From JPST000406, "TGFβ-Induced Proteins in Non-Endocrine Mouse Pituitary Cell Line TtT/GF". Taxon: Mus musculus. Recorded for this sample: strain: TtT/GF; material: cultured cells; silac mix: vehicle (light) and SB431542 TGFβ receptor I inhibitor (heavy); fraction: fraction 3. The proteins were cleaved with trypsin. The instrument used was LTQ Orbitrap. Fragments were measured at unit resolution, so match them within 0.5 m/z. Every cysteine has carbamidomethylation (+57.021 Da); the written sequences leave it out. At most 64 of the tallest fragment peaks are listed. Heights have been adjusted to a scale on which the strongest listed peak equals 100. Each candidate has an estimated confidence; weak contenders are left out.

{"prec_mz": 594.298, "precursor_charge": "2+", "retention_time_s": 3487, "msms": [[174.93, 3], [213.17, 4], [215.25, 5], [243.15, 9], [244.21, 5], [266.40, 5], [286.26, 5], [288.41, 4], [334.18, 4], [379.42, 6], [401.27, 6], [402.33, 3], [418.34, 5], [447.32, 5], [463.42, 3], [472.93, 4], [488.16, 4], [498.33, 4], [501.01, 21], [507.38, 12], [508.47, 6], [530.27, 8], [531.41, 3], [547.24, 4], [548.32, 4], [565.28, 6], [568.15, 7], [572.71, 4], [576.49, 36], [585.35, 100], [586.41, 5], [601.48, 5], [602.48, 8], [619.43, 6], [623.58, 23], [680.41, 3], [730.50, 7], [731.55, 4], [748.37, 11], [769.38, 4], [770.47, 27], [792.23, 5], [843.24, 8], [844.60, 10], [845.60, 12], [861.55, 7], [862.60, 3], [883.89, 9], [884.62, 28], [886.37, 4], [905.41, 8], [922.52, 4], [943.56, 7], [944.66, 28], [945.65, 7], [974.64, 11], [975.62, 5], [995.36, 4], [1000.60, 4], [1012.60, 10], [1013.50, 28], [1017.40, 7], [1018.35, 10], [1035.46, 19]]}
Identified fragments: 266.40 y2 +LK(+6), 379.42 y3 +L, 623.58 y5 +DE, 770.47 y6 +F, 884.62 y7 +N, 1013.50 y8 +E, 507.38 y8++, 418.34 b4, 565.28 b5 +F, 680.41 b6 +D, 922.52 b8 +EL, 1035.46 b9 +L, 286.26 b3-H2O, 401.27 b4-NH3, 547.24 b5-H2O, 548.32 b5-NH3, 792.23 b7-NH3, 905.41 b8-NH3, 1017.40 b9-H2O, 1018.35 b9-NH3, 585.35 parent-H2O++
Best match: SSENFDELLK(+6)
Reliability: very strong
Formula: C45[13C]6H80N12O20
Intensity explained: 50%
Cleavages seen: 8 of 9
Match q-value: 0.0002
Protein: Cellular retinoic acid-binding protein 1 (Crabp1, P62965)
Protein positions: 12-21
Species: Mus musculus
Precursor neutral mass: 1186.581 Da